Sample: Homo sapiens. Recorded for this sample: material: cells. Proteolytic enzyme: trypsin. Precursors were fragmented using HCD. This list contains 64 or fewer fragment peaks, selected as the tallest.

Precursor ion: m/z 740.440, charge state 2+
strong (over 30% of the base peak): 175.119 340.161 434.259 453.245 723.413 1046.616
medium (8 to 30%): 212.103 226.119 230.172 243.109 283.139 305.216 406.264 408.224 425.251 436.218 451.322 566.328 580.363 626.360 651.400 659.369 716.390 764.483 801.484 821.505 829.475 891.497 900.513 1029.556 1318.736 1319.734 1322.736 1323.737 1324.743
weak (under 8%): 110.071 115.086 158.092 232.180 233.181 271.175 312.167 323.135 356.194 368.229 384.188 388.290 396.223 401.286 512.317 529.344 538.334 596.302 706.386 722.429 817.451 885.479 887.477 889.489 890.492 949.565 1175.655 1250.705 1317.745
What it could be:
#1 [TMTpro]-EPQGLAEK[TMTpro] [almost certain]
Molecular formula: C53[13C]14H112N12[15N]4O20 | Theoretical neutral mass: 1478.8590 Da | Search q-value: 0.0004 | From protein: WD repeat-containing protein 41 (WDR41, Q9HAD4) | Protein positions: 11-18 | Organism: Homo sapiens | Measured neutral mass: 1478.865 Da | Residues whose order the peaks leave open: none
Labelled peaks: 283.139 -> int(PQG), 305.216 -> tag ion, 396.223 -> int(PQGL), 406.264 -> a1, 434.259 -> b1, 451.322 -> y1, 580.363 -> y2, 596.302 -> int(PQGLAE), 651.400 -> y3, 659.369 -> b3, 716.390 -> b4, 764.483 -> y4, 801.484 -> a5, 821.505 -> y5, 829.475 -> b5, 900.513 -> b6, 949.565 -> y6, 1029.556 -> b7, 1046.616 -> y7